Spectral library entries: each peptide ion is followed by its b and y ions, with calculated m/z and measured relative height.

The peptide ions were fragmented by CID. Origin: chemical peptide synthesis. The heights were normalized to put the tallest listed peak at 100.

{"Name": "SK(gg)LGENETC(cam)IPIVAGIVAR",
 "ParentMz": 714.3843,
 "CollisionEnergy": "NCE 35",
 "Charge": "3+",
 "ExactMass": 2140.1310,
 "mz": [246.156,330.177,343.221,345.224,372.188,399.763,443.261,448.290,458.309,487.233,500.283,504.832,515.330,567.248,584.847,586.367,623.790,629.325,635.371,672.317,685.436,699.892,728.859,743.368,756.914,778.393,798.520,813.911,821.435,842.422,849.946,872.411,895.572,898.964,906.488,948.498,973.458,984.017,1008.656,1027.557,1133.489,1168.687,1246.573],
 "int": [4,3,2,8,2,1,6,75,9,4,4,11,58,13,10,38,37,15,40,11,33,19,5,3,6,21,11,50,7,15,4,6,100,12,11,15,6,3,5,1,4,2,24],
 "annotation": ["y2","b2","y7++","y3","b6++","y8++","b3","y9++","y4","b8++","b4","y10++","y5","b9++","y11++","y6","b10++","b5","y12++","b11++","y7","y13++","b12++","b6","y14++","b13++","y8","b14++","y15++","b15++","y16++","b7","y9","b16++","y17++","b17++","b8","b18++","y10","y18++","b9","y11","b10"]}

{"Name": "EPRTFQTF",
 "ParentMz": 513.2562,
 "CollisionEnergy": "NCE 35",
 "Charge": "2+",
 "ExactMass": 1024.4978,
 "mz": [166.086,242.629,267.134,383.204,395.193,400.208,430.717,448.735,484.251,631.320,643.309,759.378,860.426],
 "int": [74,6,100,6,9,6,49,11,6,6,14,29,34],
 "annotation": ["y1","b4++","y2","b3","y3","y6++","b7++","y7++","b4","b5","y5","b6","b7"]}

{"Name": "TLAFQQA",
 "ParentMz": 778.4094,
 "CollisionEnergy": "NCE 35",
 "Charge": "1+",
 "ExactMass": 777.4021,
 "mz": [286.176,346.172,433.245,493.241,561.303,564.278,677.362,689.362],
 "int": [8,16,17,33,56,45,1,100],
 "annotation": ["b3","y3","b4","y4","b5","y5","y6","b6"]}

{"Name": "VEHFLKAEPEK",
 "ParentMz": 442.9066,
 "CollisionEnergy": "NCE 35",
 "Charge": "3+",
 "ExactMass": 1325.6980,
 "mz": [147.113,183.592,187.108,229.118,257.126,276.155,287.148,351.195,366.177,373.208,377.716,407.737,413.235,477.756,481.271,502.251,513.246,526.282,549.801,573.288,590.803,614.322,626.330,701.383,754.425,814.467,954.504,961.535],
 "int": [4,3,1,10,2,1,2,4,7,26,8,8,5,9,25,2,7,5,100,21,19,49,12,5,2,6,3,3],
 "annotation": ["y1","b3++","y3++","b2","b4++","y2","y5++","y6++","b3","y3","b6++","y7++","b7++","b8++","y8++","y4","b4","b9++","y9++","y5","b10++","y10++","b5","y6","b6","y7","b8","y8"]}

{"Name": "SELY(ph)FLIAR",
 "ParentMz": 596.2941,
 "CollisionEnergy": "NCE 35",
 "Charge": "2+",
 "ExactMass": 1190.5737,
 "mz": [175.119,217.082,246.156,330.166,359.240,472.324,488.257,552.778,573.196,619.393,720.264,833.348,862.422,946.432,975.506,1017.469],
 "int": [3,14,26,7,38,12,100,2,18,27,7,24,42,23,40,10],
 "annotation": ["y1","b2","y2","b3","y3","y4","y7++","y8++","b4","y5","b5","b6","y6","b7","y7","b8"]}

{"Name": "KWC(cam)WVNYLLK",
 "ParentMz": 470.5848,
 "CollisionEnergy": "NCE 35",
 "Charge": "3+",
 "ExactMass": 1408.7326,
 "mz": [147.113,260.197,268.676,315.182,325.697,331.149,373.281,375.231,380.684,437.705,475.212,519.237,536.344,548.286,575.779,632.321,641.326,650.387,661.292,749.456,760.360,874.403],
 "int": [5,8,2,2,12,18,13,7,58,10,3,12,14,4,13,23,6,100,26,6,8,1],
 "annotation": ["y1","y2","y4++","b2","y5++","b4++","y3","y6++","b5++","b6++","b3","b7++","y4","y8++","b8++","b9++","y9++","y5","b4","y6","b5","b6"]}

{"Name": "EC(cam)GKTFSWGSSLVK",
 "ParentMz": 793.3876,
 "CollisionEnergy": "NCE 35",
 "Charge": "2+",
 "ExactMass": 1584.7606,
 "mz": [246.181,290.081,347.102,359.265,446.297,475.197,498.716,527.227,533.329,556.293,570.743,576.245,590.351,620.340,648.851,670.801,720.335,723.313,728.866,776.430,810.345,863.462,996.424,1010.531,1053.446,1111.578,1140.478,1227.510,1239.673,1296.695,1340.594,1439.662],
 "int": [5,4,2,5,8,5,2,1,8,1,3,9,40,7,23,4,10,11,73,51,3,56,8,57,2,100,5,3,4,18,7,13],
 "annotation": ["y2","b2","b3","y3","y4","b4","b8++","b9++","y5","y10++","b10++","b5","y6","y11++","y12++","b12++","b13++","b6","y13++","y7","b7","y8","b8","y9","b9","y10","b10","b11","y11","y12","b12","b13"]}

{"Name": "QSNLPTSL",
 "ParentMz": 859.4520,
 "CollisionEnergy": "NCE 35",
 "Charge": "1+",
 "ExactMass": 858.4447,
 "mz": [330.141,417.234,443.225,530.318,540.278,641.325,644.361,728.357,731.393],
 "int": [7,100,32,10,2,6,7,20,2],
 "annotation": ["b3","y4","b4","y5","b5","b6","y6","b7","y7"]}

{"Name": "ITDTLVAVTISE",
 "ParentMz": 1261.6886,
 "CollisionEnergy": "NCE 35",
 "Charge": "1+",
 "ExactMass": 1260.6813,
 "mz": [619.330,643.366,714.403,718.398,813.472,914.519,1027.603,1114.635,1148.604],
 "int": [11,7,22,7,93,44,100,67,4],
 "annotation": ["y6","b6","b7","y7","b8","b9","b10","b11","y11"]}

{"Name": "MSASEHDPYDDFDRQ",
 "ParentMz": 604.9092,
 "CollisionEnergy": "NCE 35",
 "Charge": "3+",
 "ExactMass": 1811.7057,
 "mz": [219.080,283.140,290.117,303.178,340.654,379.642,398.167,418.204,428.169,506.192,509.700,528.225,565.273,567.214,585.739,624.727,643.250,654.268,680.300,698.262,718.789,755.775,758.277,762.305,795.327,797.824,833.826,841.340,958.390,1018.393,1055.443,1133.420],
 "int": [4,1,1,3,2,2,1,12,1,1,7,28,13,15,2,13,2,3,21,4,4,3,12,23,26,86,13,100,1,2,6,1],
 "annotation": ["b2","y4++","b3","y2","y5++","b7++","y6++","y3","b8++","b5","b9++","y8++","y4","b10++","y9++","b11++","b6","y10++","y5","b12++","y11++","b13++","b7","y12++","y6","y13++","b14++","y14++","y7","b9","y8","b10"]}

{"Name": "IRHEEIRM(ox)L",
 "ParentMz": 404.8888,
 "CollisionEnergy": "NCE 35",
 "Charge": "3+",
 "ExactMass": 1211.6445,
 "mz": [204.129,268.651,270.192,333.172,389.714,407.251,435.238,467.764,472.237,541.282,548.323,550.287,665.337,677.365],
 "int": [14,57,29,100,86,14,57,29,14,43,71,86,14,29],
 "annotation": ["b3++","b4++","b2","b5++","b6++","b3","y3","b7++","y7++","b8++","y4","y8++","b5","y5"]}